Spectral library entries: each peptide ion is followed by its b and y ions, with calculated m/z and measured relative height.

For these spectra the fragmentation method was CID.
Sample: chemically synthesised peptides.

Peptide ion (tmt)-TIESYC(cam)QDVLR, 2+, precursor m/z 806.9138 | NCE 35
288.203: 40 y2
331.218: 220 b1
387.271: 659 y3
444.302: 210 b2
502.298: 50 y4
573.345: 549 b3
630.357: 80 y5
660.377: 200 b4
790.388: 190 y6
823.440: 270 b5
953.451: 170 y7
983.471: 170 b6
1040.483: 699 y8
1111.529: 80 b7
1169.526: 350 y9
1226.556: 999 b8
1282.610: 360 y10
1325.625: 210 b9
1438.708: 230 b10

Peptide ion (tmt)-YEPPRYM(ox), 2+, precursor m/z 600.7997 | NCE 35
329.117: 60 y2
393.234: 100 b1
436.745: 280 b5++
485.218: 20 y3
518.277: 150 b6++
522.276: 999 b2
582.270: 70 y4
619.329: 50 b3
679.323: 789 y5
808.366: 80 y6
872.483: 10 b5

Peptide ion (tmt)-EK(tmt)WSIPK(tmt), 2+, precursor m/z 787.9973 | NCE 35
359.213: 40 b1
376.276: 100 y1
473.328: 999 y2
495.295: 70 b4++
551.837: 80 b5++
586.413: 60 y3
600.363: 50 b6++
608.895: 330 y6++
673.445: 130 y4
716.471: 160 b2
859.524: 130 y5
902.550: 120 b3
989.582: 240 b4
1102.666: 779 b5
1199.719: 10 b6
1216.782: 50 y6

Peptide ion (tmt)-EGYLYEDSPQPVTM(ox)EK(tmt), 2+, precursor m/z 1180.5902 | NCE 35
376.276: 53 y1
505.318: 26 y2
579.298: 105 b3
692.382: 131 b4
753.401: 53 y4
855.445: 131 b5
949.523: 158 y6
984.488: 158 b6
1099.515: 999 b7
1186.547: 79 b8
1261.666: 421 y9
1376.693: 53 y10
1411.658: 210 b10
1505.735: 53 y11
1607.779: 79 b12
1668.799: 53 y12